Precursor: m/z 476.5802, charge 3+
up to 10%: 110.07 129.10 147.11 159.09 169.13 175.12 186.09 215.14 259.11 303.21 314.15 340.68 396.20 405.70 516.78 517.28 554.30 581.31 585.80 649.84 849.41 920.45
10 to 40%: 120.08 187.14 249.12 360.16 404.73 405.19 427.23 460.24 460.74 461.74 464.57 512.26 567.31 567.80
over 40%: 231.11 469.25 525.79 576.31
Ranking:
- EFTLEFSRDRK | 0.99
Modifications: none
Precursor error: -1.2 ppm
Explained intensity: 70%
Bonds covered: 7 of 10
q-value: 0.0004
Observed mass: 1426.719 Da
Fragment annotation: immonium F = 120.08 | y1-H2O+ = 129.10 | y1+ = 147.11 | int(TL-CO) = 187.14 | int(TL) = 215.14 | a2+ = 249.12 | b2-H2O+ = 259.11 | y2+ = 303.21 | b3-H2O+ = 360.16 | y6++ = 404.73 | y7-H2O++ = 460.24 | y7-NH3++ = 460.74 | y7++ = 469.25 | y8-H2O++ = 516.78 | y8-NH3++ = 517.28 | y8++ = 525.79 | y9-H2O++ = 567.31 | y9-NH3++ = 567.80 | y9++ = 576.31 | y10++ = 649.84 | y7-NH3+ = 920.45

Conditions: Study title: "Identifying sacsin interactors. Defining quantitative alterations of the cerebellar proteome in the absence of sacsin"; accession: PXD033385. The study's record names Homo sapiens and Mus musculus. Sample details: strain: C57BL/6; material: cerebellum; genotype: wild type; extract: whole tissue lysate (8 M urea); method: Orbitrap Exploris 480. Enzymatic digestion was performed using trypsin. These are HCD spectra.